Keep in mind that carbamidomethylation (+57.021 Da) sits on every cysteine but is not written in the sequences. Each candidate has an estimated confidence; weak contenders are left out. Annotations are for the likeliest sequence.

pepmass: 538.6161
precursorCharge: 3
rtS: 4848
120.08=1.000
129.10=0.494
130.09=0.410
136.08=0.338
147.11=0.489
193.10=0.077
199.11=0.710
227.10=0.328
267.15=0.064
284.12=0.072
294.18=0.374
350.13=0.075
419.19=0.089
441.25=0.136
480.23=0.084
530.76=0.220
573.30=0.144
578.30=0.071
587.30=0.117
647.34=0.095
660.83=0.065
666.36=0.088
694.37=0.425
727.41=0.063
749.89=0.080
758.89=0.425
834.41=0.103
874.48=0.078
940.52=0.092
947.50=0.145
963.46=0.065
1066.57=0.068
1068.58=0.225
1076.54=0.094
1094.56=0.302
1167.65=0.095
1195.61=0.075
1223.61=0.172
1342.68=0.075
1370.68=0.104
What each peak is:
mz,ion
147.11,y1+ +K
294.18,y2+ +F
441.25,y3+ +F
940.52,y7+
1068.58,y8+ +Q
1167.65,y9+ +V
694.37,y11++ +GY
758.89,y12++ +E
227.10,b2+ +PE
284.12,b3+ +G
480.23,b8++
530.76,b9++ +T
587.30,b10++ +I
660.83,b11++ +F
129.10,y1-H2O+
130.09,y1-NH3+
749.89,y12-H2O++
578.30,b10-H2O++
199.11,a2+
350.13,int EGY
120.08,F immonium
136.08,Y immonium
Potential peptides:
1. PEGYVQERTIFFK - 99%
Modifications: none
Molecular formula: C76H112N18O21
Theoretical neutral mass: 1612.8249 Da
Bonds covered: 11 of 12
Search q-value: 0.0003
Taxon: Aequorea victoria
Precursor neutral mass: 1612.826 Da
Cleavage: one end was not made by the enzyme
Order not fixed by the main ion series: E7-R8

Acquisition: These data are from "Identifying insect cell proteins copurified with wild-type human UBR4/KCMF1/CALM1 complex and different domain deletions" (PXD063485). This one is from Trichoplusia ni. Digested with trypsin. Mass spectrometer Orbitrap Exploris 480, fragmentation HCD.